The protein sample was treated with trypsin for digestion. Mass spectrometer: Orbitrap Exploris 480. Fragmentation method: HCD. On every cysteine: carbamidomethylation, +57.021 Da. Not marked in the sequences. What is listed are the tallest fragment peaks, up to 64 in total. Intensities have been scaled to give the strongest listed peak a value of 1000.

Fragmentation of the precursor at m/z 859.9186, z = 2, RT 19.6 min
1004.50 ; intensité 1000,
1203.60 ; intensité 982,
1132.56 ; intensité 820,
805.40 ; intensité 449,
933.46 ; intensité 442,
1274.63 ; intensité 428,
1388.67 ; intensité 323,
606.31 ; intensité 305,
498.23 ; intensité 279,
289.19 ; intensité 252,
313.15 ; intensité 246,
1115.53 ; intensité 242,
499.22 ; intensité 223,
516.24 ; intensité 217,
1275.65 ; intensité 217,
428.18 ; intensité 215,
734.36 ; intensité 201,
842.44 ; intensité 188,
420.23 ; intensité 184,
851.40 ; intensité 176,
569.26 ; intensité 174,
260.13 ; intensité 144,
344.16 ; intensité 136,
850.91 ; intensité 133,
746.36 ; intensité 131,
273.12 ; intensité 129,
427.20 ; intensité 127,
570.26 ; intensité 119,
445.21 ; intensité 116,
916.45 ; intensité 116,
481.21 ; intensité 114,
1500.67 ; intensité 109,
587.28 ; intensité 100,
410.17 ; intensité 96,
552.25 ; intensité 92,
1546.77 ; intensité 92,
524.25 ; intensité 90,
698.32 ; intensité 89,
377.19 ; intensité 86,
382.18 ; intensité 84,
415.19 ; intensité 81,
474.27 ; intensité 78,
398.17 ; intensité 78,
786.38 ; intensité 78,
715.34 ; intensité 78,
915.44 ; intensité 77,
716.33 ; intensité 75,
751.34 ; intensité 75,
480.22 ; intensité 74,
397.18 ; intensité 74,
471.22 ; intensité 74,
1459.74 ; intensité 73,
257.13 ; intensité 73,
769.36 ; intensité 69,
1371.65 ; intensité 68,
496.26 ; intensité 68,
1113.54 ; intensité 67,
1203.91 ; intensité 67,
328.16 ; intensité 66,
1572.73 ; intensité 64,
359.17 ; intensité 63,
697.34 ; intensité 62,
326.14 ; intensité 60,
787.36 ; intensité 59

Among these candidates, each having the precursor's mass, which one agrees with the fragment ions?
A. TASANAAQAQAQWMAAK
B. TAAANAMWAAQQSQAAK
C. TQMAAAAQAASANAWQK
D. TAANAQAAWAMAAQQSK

Choose A, TASANAAQAQAQWMAAK.

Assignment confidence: 0.99
Peaks accounted for:
ion	m/z
y9	1004.50
y11	1203.60
y10	1132.56
y7	805.40
y8	933.46
y12	1274.63
y13	1388.67
y5	606.31
b6-H2O	498.23
y3	289.19
b4-H2O	313.15
y10-NH3	1115.53
b6-NH3	499.22
b6	516.24
b5-NH3	428.18
y6	734.36
y4	420.23
precursor-NH3++	851.40
b7-H2O	569.26
b3	260.13
internal ASAN	344.16
precursor-H2O++	850.91
internal SAN	273.12
b5-H2O	427.20
b7-NH3	570.26
b5	445.21
y8-NH3	916.45
b7	587.28
y15	1546.77
b9	786.38
b8	715.34
internal ANA	257.13
b9-NH3	769.36
y13-NH3	1371.65
b12	1113.54
internal QAQ	328.16
b16	1572.73
b8-H2O	697.34